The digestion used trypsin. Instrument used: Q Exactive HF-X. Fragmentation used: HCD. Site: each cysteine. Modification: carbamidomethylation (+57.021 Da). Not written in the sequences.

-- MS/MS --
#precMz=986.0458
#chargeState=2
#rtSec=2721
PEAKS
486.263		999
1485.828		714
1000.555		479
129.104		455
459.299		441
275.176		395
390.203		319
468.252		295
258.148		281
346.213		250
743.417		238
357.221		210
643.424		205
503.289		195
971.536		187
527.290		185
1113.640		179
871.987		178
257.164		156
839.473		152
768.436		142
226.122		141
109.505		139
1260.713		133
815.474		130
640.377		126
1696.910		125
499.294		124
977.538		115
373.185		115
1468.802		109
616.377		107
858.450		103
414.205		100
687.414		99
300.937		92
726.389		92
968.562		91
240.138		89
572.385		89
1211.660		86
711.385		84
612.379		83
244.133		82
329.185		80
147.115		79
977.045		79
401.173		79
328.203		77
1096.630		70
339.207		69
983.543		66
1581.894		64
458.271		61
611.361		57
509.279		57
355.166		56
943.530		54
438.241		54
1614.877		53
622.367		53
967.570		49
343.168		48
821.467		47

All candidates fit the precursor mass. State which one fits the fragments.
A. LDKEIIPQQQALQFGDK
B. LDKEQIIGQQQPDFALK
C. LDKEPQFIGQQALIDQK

Answer: C
How many b and y ions match? 6 for A, 6 for B and 21 for C.

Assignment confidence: 99%
Ion assignments: 129.10 (y1-H2O) | 147.12 (y1) | 226.12 (PQ internal) | 244.13 (DK internal) | 257.16 (y2-H2O) | 258.15 (y2-NH3) | 275.18 (y2) | 339.21 (b3-H2O) | 355.17 (EPQ internal) | 357.22 (b3) | 390.20 (y3) | 458.27 (a4) | 468.25 (b4-H2O) | 486.26 (b4) | 503.29 (y4) | 616.38 (y5) | 687.41 (y6) | 726.39 (b13-NH3++) | 743.42 (y13++) | 815.47 (y7) | 858.45 (b7) | 871.99 (y15++) | 943.53 (y8) | 971.54 (b8) | 977.05 (p-H2O++) | 977.54 (p-NH3++) | 1000.56 (y9) | 1113.64 (y10) | 1260.71 (y11) | 1468.80 (b13) | 1485.83 (y13) | 1581.89 (b14) | 1614.88 (y14) | 1696.91 (b15)